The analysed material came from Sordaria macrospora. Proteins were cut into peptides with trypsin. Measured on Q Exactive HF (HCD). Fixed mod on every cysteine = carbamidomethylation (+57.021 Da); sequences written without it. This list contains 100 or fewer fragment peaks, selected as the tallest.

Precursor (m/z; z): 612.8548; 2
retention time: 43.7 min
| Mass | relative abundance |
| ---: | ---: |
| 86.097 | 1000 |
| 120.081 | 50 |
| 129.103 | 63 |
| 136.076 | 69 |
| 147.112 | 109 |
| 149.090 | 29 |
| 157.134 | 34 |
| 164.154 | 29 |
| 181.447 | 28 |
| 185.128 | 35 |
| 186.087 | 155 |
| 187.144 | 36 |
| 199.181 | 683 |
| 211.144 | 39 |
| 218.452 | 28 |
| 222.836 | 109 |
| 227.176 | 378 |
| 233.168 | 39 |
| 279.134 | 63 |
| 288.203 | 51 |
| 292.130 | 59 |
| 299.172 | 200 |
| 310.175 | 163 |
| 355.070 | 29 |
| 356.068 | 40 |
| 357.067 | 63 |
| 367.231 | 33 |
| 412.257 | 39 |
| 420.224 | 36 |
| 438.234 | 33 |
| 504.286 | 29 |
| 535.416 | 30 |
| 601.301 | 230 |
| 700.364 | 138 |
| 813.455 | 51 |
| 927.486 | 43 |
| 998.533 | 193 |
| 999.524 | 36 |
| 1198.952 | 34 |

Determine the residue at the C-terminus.
K, lysine.

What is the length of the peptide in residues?
10 residues in total.

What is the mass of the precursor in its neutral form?
It is 1223.695 Da, since (m/z − 1.00728) × 2 gives that value.

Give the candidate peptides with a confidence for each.
ILANLVYQYK (confident, 99%)

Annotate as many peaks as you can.
147.112: y1
310.175: y2
438.234: y3
601.301: y4
700.364: y5
813.455: y6
927.486: y7
998.533: y8
227.176: b2
412.257: b4
129.103: y1-18
420.224: y3-18
199.181: a2
157.134: int LA-28
185.128: int LA
186.087: int AN
292.130: int YQ
299.172: int LAN
86.097: imm L/I
136.076: imm Y

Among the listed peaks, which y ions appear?
y1, y2, y3, y4, y5, y6, y7 and y8.